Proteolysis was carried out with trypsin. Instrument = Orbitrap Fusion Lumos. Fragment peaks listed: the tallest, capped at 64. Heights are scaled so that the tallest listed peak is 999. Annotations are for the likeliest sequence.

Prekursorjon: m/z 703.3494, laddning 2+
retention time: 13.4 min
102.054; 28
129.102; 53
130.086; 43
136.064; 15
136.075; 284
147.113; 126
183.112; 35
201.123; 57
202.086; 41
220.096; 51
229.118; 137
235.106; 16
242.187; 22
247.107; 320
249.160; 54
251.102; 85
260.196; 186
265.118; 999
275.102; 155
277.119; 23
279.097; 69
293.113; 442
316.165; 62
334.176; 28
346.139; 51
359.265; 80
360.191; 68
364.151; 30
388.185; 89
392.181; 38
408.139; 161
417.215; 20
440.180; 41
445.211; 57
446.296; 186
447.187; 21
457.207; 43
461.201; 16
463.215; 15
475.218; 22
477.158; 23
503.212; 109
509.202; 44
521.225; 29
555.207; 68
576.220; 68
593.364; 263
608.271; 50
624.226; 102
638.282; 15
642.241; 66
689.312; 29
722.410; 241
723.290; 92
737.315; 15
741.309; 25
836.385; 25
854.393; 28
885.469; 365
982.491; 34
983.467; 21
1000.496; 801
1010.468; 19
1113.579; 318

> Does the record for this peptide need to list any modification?
No, none.

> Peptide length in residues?
The peptide has 11 residues.

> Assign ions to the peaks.
y1: 147.113
y2: 260.196
y3: 359.265
y4: 446.296
y5: 593.364
y6: 722.410
y7: 885.469
y8: 1000.496
y9: 1113.579
b2: 293.113
b4: 521.225
y1-H2O: 129.102
y1-NH3: 130.086
y2-H2O: 242.187
y8-H2O: 982.491
y8-NH3: 983.467
b2-H2O: 275.102
b3-H2O: 388.185
b4-H2O: 503.212
a1: 102.054
a2: 265.118
int ID-CO: 201.123
int ID: 229.118
int FS: 235.106
int DY-CO: 251.102
int EF: 277.119
int DY: 279.097
int FSV-H2O: 316.165
int FSV: 334.176
int EFS-H2O: 346.139
int EFS: 364.151
int YID: 392.181
int DYE: 408.139
int YEF: 440.180
int EFSV: 463.215
int DYEF: 555.207
immonium Y: 136.075

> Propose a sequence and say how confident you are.
EYIDYEFSVLK, probability 99%